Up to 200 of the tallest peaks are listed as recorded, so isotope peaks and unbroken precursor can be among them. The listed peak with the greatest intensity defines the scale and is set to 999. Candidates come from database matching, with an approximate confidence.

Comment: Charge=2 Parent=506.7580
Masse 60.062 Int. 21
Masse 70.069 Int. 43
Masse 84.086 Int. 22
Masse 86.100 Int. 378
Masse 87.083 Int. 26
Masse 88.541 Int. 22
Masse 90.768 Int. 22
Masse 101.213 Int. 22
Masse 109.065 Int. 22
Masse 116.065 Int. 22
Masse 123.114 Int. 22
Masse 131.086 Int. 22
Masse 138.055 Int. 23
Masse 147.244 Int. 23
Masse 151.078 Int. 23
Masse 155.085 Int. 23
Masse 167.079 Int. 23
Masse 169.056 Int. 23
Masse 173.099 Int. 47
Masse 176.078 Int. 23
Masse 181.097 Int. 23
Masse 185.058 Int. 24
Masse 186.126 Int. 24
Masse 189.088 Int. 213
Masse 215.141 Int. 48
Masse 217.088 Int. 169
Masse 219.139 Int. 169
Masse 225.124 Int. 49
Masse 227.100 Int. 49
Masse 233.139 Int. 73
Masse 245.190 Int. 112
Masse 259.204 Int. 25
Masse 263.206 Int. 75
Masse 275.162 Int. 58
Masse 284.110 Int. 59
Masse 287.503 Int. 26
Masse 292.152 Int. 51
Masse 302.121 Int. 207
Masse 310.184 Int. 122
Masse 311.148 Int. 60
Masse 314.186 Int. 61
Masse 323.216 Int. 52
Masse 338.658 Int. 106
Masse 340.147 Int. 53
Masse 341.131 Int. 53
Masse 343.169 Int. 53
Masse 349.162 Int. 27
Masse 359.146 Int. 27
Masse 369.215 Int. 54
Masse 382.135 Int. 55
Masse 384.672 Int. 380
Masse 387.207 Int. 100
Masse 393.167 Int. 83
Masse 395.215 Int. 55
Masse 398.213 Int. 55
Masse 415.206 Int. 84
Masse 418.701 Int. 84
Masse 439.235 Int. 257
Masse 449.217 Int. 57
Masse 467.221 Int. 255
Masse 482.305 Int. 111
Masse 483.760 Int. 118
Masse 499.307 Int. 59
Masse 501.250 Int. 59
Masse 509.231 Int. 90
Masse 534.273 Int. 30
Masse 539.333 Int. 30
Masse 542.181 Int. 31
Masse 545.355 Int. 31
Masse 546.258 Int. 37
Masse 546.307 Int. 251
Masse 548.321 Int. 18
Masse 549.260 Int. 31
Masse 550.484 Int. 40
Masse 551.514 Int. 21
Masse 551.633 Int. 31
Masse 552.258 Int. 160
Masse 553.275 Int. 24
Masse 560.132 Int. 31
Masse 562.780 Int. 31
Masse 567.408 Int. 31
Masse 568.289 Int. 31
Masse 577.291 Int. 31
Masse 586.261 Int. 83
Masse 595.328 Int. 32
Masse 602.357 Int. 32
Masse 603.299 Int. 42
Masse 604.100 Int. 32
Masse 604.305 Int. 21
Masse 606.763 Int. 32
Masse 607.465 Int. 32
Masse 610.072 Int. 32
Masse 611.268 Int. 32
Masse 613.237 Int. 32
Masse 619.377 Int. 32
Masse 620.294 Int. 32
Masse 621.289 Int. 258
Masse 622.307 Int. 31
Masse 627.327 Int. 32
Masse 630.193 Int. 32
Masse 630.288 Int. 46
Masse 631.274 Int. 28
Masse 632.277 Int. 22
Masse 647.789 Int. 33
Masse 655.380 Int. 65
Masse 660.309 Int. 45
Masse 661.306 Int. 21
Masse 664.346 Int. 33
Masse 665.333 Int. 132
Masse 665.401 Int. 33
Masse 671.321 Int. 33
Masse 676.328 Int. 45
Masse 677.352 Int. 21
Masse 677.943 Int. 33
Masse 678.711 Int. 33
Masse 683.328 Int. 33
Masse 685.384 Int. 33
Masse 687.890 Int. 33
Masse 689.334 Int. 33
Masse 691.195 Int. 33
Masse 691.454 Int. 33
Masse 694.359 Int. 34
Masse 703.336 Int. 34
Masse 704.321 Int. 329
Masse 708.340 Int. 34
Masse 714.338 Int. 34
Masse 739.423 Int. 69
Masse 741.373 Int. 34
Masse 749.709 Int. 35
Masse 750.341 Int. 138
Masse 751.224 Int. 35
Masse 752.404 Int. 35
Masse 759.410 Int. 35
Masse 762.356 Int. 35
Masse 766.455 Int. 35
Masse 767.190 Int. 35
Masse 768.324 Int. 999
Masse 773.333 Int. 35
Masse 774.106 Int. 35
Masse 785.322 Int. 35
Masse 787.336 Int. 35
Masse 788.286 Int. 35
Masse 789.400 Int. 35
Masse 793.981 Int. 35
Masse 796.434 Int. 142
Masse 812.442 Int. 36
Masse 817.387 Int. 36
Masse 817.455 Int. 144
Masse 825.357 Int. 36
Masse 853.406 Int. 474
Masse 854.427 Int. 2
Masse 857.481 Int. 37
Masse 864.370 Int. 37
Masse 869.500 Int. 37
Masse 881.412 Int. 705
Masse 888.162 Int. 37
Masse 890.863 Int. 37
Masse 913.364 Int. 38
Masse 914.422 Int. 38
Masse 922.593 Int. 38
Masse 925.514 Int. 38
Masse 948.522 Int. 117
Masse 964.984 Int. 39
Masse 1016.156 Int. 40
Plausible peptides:
1) SEIHPGM[Oxidation]LL - high
Chemical formula: C44H73N11O14S | Monoisotopic mass: 1011.5059 Da | Matched intensity: 33% | Cleavages seen: 7 of 8 | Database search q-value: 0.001 | Source protein: Protein RRP5 homolog (PDCD11, Q14690) | Taxon: Homo sapiens
Interpreted peaks: 245.19 (y2); 546.31 (y5); 683.33 (y6); 796.43 (y7); 925.51 (y8); 217.09 (b2); 467.22 (b4); 621.29 (b6); 311.15 (b6²⁺); 768.32 (b7); 384.67 (b7²⁺); 881.41 (b8); 449.22 (b4-H2O); 546.26 (b5-H2O); 603.30 (b6-H2O); 750.34 (b7-H2O); 189.09 (a2); 604.31 (b6-H2O 13C)

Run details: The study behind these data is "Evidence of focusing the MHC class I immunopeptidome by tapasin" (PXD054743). This one is from Homo sapiens. Experimental condition: strain: LCL 721.220; material: B-lymphoblast cell line; genotype: HLA-B*44:05 W147A mutant with tapasin; extract: MHC class I immunoaffinity purified peptides, acid eluted; fraction: 3. No protease was added before measurement. The instrument in this experiment was TripleTOF 5600.